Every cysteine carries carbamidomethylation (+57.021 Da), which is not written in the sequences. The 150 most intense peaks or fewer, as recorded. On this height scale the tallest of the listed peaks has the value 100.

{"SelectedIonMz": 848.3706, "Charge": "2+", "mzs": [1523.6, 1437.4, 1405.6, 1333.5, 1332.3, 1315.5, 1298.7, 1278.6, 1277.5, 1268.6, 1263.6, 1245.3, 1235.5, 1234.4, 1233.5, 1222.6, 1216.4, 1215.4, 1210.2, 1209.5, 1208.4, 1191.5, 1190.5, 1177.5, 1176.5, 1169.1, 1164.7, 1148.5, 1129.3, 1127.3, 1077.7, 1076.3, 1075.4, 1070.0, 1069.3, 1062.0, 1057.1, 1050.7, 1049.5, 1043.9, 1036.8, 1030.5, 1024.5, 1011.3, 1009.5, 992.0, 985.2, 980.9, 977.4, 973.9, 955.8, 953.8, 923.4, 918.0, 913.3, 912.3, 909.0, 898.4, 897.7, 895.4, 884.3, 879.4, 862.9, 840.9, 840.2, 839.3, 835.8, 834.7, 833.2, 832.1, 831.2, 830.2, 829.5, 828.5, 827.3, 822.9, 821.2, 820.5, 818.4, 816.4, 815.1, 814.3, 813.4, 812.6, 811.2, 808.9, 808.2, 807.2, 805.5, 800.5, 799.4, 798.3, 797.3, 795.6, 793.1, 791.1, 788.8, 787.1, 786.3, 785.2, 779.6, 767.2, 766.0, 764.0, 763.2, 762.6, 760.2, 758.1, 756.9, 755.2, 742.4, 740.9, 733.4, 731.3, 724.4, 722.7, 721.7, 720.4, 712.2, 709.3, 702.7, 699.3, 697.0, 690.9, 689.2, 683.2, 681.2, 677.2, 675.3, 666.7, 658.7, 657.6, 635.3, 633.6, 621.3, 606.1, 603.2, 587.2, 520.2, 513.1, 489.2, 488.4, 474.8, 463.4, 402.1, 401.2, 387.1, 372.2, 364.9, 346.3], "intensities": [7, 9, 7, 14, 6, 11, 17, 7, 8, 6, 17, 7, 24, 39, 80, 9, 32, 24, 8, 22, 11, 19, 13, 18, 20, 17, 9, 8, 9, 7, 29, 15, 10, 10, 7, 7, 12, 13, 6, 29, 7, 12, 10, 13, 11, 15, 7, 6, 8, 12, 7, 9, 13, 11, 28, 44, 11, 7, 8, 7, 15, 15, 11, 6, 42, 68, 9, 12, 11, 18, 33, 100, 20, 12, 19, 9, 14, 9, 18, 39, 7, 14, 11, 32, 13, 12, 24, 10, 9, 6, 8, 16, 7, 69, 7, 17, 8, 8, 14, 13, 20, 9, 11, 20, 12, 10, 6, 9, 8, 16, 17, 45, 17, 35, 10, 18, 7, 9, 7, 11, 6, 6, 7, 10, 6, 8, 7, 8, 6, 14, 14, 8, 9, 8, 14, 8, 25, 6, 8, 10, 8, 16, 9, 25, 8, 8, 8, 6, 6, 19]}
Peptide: DTFVGTYNYM[Oxidation]SPER, probability 99%
Mods: oxidation on M10
Formula: C74H106N18O26S
Precursor error: +1.2 ppm
Share of listed intensity explained: 21%
Bonds covered: 8 of 13
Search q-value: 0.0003
Source protein: mitogen-activated protein kinase kinase (KP509_32G077100, A0A8T2QWM8)
Protein's organism: Ceratopteris richardii
Assigned peaks: 401.2 y3 +PER | 488.4 y4 +S | 635.3 y5 +M[Oxidation] | 798.3 y6 +Y | 912.3 y7 +N | 1075.4 y8 +Y | 1176.5 y9 +T | 1233.5 y10 +G | 520.2 b5 | 621.3 b6 +T | 898.4 b8 +YN | 1208.4 b10 +YM[Oxidation] | 895.4 y7-NH3 | 603.2 b6-H2O | 1190.5 b10-H2O | 1191.5 b10-NH3 | 1277.5 b11-H2O | 839.3 precursor-H2O²⁺ | 799.4 y6 iso1 | 913.3 y7 iso1 | 1177.5 y9 iso1 | 1234.4 y10 iso1

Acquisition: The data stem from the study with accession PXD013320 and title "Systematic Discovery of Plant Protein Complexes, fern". The sample originates from Ceratopteris richardii. Digested with trypsin. The peptides were measured on Orbitrap Fusion. MS2 resolution: low (0.5 m/z tolerance).